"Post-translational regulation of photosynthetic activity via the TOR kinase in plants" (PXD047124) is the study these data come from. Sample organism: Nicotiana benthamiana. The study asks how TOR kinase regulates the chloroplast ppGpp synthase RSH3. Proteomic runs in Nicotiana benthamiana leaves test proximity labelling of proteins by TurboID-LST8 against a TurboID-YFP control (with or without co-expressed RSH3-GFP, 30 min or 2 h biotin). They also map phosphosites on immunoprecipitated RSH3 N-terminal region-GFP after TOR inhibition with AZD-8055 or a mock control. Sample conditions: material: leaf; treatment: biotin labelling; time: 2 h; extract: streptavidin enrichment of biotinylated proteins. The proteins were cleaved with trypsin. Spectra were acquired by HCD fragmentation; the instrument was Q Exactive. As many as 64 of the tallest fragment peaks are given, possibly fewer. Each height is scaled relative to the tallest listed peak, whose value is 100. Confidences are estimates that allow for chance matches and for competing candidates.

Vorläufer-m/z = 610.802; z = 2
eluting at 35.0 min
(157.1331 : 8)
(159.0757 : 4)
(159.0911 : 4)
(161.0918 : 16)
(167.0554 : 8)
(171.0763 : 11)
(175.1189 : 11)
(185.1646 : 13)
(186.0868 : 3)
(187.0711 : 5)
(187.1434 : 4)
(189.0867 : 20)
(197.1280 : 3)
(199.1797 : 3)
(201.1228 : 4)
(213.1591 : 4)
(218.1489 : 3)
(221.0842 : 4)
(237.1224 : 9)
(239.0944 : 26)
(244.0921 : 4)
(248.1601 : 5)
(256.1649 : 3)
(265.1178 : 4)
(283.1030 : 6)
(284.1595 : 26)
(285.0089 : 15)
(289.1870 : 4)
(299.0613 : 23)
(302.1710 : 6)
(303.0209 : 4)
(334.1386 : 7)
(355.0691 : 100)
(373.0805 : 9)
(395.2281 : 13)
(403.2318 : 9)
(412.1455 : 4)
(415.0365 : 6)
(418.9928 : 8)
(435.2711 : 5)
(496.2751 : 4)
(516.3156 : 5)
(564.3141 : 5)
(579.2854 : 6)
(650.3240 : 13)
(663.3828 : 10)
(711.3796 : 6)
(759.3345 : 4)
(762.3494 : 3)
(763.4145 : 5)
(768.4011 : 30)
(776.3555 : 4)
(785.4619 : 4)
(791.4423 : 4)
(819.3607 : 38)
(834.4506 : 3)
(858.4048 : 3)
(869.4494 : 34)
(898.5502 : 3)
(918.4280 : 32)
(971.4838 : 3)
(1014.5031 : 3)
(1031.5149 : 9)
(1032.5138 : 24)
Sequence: STYTGFELFR
Posterior probability: 99%
Modifications: none; Bond coverage: 7 of 9; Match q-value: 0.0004; Observed mass: 1219.589 Da
Peak labels:
| m/z | ion |
|---|---|
| 161.09 | a2 |
| 171.08 | b2-H2O |
| 175.12 | y1 |
| 189.09 | b2 |
| 334.14 | b3-H2O |
| 435.27 | y3 |
| 564.31 | y4 |
| 711.38 | y5 |
| 768.40 | y6 |
| 869.45 | y7 |
| 1014.50 | y8-H2O |
| 1032.51 | y8 |